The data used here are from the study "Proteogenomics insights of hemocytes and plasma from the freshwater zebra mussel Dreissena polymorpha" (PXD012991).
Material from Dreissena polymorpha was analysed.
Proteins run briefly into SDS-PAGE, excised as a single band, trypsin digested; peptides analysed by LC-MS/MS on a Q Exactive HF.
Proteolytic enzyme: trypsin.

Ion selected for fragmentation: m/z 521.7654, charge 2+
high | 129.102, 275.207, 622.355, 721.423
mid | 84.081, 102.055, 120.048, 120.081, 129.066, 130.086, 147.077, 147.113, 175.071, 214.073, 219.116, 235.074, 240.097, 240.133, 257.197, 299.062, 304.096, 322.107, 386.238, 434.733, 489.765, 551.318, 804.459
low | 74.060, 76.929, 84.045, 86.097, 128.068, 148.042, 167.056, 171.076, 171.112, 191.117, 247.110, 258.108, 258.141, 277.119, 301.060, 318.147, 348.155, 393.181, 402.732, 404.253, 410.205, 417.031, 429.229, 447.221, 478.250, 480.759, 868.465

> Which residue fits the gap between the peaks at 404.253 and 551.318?
The interval measures 147.065 and matches phenylalanine (F), residue mass 147.068.

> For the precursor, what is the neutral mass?
Computed: 1041.516 Da. Method: (m/z − 1.00728) × 2.

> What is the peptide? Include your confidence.
* SSM[Oxidation]VAFEKK: 99%

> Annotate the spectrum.
84.045 immonium E-H2O, 84.081 immonium K-NH3, 102.055 immonium E, 120.081 immonium F, 129.102 y1-H2O, 130.086 y1-NH3, 147.077 a2, 147.113 y1, 171.112 internal VA, 175.071 b2, 219.116 internal M[Oxidation]V-CO, 235.074 internal SM[Oxidation], 247.110 internal M[Oxidation]V, 257.197 y2-H2O, 258.108 b3-CH4SO, 275.207 y2, 277.119 internal FE, 304.096 b3-H2O, 318.147 internal M[Oxidation]VA, 322.107 b3, 348.155 internal AFE, 386.238 y3-H2O, 402.732 y7-CH4SO(2+), 404.253 y3, 434.733 y7(2+), 447.221 internal VAFE, 478.250 y8(2+), 489.765 prec-CH4SO(2+), 551.318 y4, 622.355 y5, 721.423 y6, 804.459 y7-CH4SO, 868.465 y7

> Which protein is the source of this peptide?
Myosin motor domain-containing protein (DPMN_026642, A0A9D4RDQ0), residues 1334 to 1342.